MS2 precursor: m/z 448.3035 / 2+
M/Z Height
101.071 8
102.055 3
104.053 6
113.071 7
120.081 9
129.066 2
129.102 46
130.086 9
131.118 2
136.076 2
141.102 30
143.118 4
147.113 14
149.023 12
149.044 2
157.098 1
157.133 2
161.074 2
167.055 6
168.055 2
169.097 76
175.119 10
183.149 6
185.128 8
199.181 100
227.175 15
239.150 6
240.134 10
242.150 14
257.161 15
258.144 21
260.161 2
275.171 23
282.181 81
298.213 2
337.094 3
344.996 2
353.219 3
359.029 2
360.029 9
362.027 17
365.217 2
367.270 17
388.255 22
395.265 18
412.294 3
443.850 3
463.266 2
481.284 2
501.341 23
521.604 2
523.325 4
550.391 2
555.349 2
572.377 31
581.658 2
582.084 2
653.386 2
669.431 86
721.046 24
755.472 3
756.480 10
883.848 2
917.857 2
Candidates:
  LIPALLQK: 0.99
Elemental formula: C43H78N10O10
Calculated monoisotopic mass: 894.5902 Da
Intensity explained: 78%
Bonds covered: 6 of 7
From protein: phenylalanine--tRNA ligase (pheS, A0A0B7GVG9)
Protein positions: 146-153
Neutral mass: 894.592 Da
Residues whose order the peaks leave open: none
Marked peaks:
mz,ion
101.071,Q immonium
129.102,y1-H2O
130.086,y1-NH3
141.102,int(PA-CO)
147.113,y1
157.133,int(AL-CO)
169.097,int(PA)
185.128,int(AL)
199.181,a2
227.175,b2
242.150,int(LQ)
257.161,y2-H2O
258.144,y2-NH3
275.171,y2
282.181,int(IPA)
298.213,int(ALL)
367.270,a4
388.255,y3
395.265,b4
501.341,y4
523.325,int(PALLQ)
555.349,y5-NH3
572.377,y5
669.431,y6

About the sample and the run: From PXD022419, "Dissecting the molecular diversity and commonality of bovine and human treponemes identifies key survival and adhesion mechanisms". Sample conditions: material: cell pellet. enzyme=trypsin. MS instrument: Q Exactive.